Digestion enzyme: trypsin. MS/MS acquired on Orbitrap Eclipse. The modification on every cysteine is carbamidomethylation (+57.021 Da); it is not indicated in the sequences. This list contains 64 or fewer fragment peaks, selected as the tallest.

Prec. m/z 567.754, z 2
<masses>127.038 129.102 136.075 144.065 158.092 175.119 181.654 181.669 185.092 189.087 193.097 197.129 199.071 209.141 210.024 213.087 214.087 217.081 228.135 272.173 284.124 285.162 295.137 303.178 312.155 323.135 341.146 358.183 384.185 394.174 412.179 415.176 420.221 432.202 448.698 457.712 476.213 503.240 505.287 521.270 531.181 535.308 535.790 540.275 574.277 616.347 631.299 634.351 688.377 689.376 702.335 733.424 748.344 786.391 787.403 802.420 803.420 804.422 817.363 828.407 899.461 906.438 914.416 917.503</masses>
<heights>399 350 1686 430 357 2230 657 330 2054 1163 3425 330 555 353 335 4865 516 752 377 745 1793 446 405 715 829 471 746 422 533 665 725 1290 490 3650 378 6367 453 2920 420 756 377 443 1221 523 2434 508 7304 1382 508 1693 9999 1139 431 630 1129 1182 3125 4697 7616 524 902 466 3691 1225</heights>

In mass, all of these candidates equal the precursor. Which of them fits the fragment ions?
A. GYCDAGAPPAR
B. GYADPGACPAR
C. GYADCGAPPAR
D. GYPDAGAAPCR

The answer is GYPDAGAAPCR, option D. Matched b and y ions stand at 3 for A, 6 for B, 3 for C and 9 for D.

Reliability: 99%
Marked peaks: 175.119: y1 +R, 432.202: y3 +PC, 503.240: y4 +A, 574.277: y5 +A, 631.299: y6 +G, 702.335: y7 +A, 817.363: y8 +D, 914.416: y9 +P, 457.712: y9++, 158.092: y1-NH3, 415.176: y3-NH3, 193.097: a2, 185.092: internal-PD-CO, 213.087: internal-PD, 284.124: internal-PDA, 341.146: internal-PDAG, 136.075: immonium Y